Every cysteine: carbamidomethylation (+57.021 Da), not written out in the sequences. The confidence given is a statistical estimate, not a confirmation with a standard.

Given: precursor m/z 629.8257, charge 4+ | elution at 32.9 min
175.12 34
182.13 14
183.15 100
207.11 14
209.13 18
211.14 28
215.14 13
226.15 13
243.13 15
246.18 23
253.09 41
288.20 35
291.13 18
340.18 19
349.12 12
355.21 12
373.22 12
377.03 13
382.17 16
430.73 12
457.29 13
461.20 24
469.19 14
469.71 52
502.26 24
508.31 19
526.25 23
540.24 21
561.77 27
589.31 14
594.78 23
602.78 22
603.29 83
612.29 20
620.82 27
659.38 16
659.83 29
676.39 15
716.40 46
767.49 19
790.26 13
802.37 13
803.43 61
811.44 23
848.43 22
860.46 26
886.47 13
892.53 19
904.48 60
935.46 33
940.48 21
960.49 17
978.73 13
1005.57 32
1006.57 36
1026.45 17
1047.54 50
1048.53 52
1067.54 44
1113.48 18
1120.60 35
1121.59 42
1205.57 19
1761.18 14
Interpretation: [+26.0157]-KDSIHTDDLATIIYTSGTTGRPK (confidence 0.30); something else (confidence 0.70)
Observed mass: 2515.274 Da
Identified fragments:
175.12 34 none
182.13 14 none
183.15 100 none
207.11 14 none
209.13 18 none
211.14 28 none
215.14 13 none
226.15 13 y2-H2O
243.13 15 none
246.18 23 none
253.09 41 none
288.20 35 none
291.13 18 none
340.18 19 none
349.12 12 none
355.21 12 none
373.22 12 none
377.03 13 none
382.17 16 none
430.73 12 none
457.29 13 y4
461.20 24 b8-NH3^2
469.19 14 none
469.71 52 b8^2
502.26 24 none
508.31 19 none
526.25 23 b9^2
540.24 21 none
561.77 27 b10^2
589.31 14 b5-H2O
594.78 23 none
602.78 22 none
603.29 83 b11-H2O^2
612.29 20 b11^2
620.82 27 none
659.38 16 y6
659.83 29 b12-H2O^2
676.39 15 none
716.40 46 y7
767.49 19 none
790.26 13 none
802.37 13 none
803.43 61 y8
811.44 23 none
848.43 22 b15-H2O^2
860.46 26 none
886.47 13 y9-H2O
892.53 19 none
904.48 60 y9
935.46 33 none
940.48 21 none
960.49 17 none
978.73 13 none
1005.57 32 none
1006.57 36 none
1026.45 17 none
1047.54 50 none
1048.53 52 none
1067.54 44 y10
1113.48 18 none
1120.60 35 none
1121.59 42 none
1205.57 19 b11-H2O
1761.18 14 none

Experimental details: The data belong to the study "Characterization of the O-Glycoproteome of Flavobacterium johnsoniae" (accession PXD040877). The sample was sourced from Flavobacterium johnsoniae UW101. The proteins underwent trypsin digestion. Note that the instrument was Orbitrap Fusion Lumos.